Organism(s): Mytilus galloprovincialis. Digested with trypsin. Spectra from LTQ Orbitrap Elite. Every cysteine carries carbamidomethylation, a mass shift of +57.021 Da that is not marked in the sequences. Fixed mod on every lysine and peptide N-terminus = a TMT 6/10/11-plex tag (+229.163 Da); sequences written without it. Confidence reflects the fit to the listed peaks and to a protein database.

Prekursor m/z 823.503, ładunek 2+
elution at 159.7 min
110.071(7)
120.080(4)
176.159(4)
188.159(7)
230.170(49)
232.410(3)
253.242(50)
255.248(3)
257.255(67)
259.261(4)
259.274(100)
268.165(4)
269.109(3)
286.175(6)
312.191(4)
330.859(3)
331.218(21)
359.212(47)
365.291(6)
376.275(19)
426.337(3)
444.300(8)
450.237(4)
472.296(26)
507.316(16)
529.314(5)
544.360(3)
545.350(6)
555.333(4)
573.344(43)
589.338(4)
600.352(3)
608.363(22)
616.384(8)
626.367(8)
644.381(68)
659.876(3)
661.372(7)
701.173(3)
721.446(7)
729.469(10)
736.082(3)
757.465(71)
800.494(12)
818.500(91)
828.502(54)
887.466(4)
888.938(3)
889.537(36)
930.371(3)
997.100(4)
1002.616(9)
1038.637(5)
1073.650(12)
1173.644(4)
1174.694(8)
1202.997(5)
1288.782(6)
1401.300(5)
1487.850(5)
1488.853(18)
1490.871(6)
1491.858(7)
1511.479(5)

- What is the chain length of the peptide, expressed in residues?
  11 residues in total.

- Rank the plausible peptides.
  EITALAPLTMK (firm)

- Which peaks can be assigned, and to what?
  m/z 376.275: y1
m/z 507.316: y2
m/z 608.363: y3
m/z 721.446: y4
m/z 818.500: y5
m/z 889.537: y6
m/z 1002.616: y7
m/z 1073.650: y8
m/z 1174.694: y9
m/z 359.212: b1
m/z 472.296: b2
m/z 573.344: b3
m/z 644.381: b4
m/z 757.465: b5
m/z 828.502: b6
m/z 1038.637: b8
m/z 800.494: y5-H2O
m/z 555.333: b3-H2O
m/z 626.367: b4-H2O
m/z 331.218: a1
m/z 444.300: a2
m/z 545.350: a3
m/z 616.384: a4
m/z 729.469: a5
m/z 268.165: int ITA-H2O
m/z 286.175: int ITA
m/z 312.191: int PLT
m/z 230.170: whole tag

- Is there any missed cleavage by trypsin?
  No missed cleavages.

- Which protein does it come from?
  Actin beta/gamma 1 (MGAL_10B035451, A0A8B6G0W6), residues 317 to 327.